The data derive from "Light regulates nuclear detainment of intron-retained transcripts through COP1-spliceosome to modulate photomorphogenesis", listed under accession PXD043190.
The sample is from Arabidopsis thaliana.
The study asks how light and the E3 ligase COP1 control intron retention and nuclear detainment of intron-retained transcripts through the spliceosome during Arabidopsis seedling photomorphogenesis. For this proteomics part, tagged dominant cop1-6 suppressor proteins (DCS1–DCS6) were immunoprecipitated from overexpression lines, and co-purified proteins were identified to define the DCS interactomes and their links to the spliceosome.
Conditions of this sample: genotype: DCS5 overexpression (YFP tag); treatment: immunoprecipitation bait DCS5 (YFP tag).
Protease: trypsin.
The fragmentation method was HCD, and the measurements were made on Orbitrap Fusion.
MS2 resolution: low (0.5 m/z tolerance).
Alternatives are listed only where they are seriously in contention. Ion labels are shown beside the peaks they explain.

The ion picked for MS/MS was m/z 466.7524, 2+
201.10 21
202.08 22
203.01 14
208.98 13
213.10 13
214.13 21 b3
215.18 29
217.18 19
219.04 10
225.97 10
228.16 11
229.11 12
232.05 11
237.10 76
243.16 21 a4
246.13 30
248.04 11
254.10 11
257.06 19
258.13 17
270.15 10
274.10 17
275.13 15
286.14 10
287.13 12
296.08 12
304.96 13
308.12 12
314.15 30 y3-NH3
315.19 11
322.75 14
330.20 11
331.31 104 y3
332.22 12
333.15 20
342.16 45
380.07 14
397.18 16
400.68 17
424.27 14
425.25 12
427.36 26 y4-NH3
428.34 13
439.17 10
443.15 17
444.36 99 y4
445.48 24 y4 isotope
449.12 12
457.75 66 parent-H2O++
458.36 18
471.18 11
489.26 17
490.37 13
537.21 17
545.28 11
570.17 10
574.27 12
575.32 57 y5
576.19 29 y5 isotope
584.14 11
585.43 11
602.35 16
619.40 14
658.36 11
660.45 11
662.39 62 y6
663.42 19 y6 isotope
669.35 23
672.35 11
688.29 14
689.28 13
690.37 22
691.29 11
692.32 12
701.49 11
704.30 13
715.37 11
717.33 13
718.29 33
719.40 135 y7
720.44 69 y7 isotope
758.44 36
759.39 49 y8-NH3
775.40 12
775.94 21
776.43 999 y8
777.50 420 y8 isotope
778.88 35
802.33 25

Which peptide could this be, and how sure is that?
- GVGGSMIGVR 0.99

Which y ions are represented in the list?
y3, y4, y5, y6, y7 and y8.